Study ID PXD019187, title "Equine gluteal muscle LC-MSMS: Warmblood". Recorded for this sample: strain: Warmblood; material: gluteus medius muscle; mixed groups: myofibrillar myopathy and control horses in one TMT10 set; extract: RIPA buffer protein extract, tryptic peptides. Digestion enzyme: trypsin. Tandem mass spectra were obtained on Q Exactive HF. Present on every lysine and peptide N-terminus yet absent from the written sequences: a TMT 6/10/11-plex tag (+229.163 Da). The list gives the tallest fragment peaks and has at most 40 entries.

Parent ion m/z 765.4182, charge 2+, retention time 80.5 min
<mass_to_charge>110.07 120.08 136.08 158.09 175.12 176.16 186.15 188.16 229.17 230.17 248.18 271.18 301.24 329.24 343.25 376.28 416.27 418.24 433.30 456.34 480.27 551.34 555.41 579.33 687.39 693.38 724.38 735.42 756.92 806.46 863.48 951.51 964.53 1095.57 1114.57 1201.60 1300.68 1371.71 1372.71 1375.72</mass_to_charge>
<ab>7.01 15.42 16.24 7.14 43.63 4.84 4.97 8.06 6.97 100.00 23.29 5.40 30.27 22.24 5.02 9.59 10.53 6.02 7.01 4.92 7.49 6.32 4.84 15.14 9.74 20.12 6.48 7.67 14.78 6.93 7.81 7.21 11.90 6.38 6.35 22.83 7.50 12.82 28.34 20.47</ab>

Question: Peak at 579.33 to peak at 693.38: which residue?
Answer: It works out to 114.05, which fits asparagine (N) (residue mass 114.04).

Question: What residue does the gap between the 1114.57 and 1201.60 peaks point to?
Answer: That is a gap of 87.03, so it matches serine (S) (residue mass 87.03).

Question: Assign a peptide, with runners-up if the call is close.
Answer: VSYNIGTMFLR (prob. 99%)

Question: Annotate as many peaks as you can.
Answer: 175.12 = y1 | 724.38 = y6 | 951.51 = y8 | 1114.57 = y9 | 1201.60 = y10 | 329.24 = b1 | 416.27 = b2 | 579.33 = b3 | 693.38 = b4 | 806.46 = b5 | 863.48 = b6 | 964.53 = b7 | 1095.57 = b8 | 158.09 = y1-NH3 | 271.18 = y2-NH3 | 418.24 = y3-NH3 | 301.24 = a1 | 551.34 = a3 | 120.08 = F immonium | 136.08 = Y immonium | 230.17 = tag ion